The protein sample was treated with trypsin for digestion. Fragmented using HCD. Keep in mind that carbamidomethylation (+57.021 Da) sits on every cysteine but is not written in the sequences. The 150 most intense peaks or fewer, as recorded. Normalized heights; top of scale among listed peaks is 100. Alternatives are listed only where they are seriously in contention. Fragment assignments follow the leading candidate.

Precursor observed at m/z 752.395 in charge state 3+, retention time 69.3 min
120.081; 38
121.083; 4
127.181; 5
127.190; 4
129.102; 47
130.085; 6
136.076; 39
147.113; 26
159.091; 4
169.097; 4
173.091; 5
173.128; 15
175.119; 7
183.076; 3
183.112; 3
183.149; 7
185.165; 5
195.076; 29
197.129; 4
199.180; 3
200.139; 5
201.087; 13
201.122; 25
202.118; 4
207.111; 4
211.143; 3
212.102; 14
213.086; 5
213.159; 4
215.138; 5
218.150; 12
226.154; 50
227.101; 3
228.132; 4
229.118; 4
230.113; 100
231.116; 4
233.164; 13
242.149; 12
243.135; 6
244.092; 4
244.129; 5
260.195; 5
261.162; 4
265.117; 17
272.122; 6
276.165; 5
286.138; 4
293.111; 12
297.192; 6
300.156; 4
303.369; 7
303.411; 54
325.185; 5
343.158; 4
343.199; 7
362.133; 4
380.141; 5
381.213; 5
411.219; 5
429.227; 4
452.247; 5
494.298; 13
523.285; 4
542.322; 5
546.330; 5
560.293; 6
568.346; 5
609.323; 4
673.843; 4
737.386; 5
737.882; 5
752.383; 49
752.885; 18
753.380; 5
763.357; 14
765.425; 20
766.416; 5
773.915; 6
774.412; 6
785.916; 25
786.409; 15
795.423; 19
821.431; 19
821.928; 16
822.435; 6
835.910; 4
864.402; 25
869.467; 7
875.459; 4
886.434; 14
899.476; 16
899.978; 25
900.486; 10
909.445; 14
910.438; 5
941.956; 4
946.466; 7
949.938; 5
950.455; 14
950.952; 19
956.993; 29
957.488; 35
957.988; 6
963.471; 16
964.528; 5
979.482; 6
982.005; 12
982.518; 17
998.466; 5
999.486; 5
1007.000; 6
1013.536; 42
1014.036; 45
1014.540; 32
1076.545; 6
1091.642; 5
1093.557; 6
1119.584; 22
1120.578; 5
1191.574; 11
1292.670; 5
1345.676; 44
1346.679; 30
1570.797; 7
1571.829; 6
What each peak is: y1-H2O 129.102 | y1-NH3 130.085 | immonium Y 136.076 | y1 147.113 | immonium W 159.091 | y2-H2O 200.139 | y2-NH3 201.122 | a2 202.118 | b2-H2O 212.102 | b2-NH3 213.086 | y2 218.150 | GVA internal 228.132 | b2 230.113 | b2 M+1 231.116 | DGV internal 272.122 | LDG internal 286.138 | APK internal 297.192 | b3-H2O 325.185 | DGVA internal 343.158 | b3 343.199 | y3 381.213 | PKPE internal 452.247 | y4 494.298 | y9++ 560.293 | y5 609.323 | y12++ 737.386 | y12++ M+1 737.882 | y13++ 785.916 | y14++ 821.431 | y14++ M+1 821.928 | y14++ M+2 822.435 | y16++ 899.476 | y16++ M+1 899.978 | y16++ M+2 900.486 | y7 909.445 | y17++ 956.993 | y17++ M+1 957.488 | y17++ M+2 957.988 | y18++ 1013.536 | y18++ M+1 1014.036 | y18++ M+2 1014.540 | y9 1119.584 | y9 M+1 1120.578 | y11 1345.676 | y11 M+1 1346.679
Rank 1: TQLDGVAPKPEPINWDLYAK, 99%
Modified residues: none
Explained intensity: 50%
Cleavages seen: 14 of 19
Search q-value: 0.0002
Neutral mass: 2254.163 Da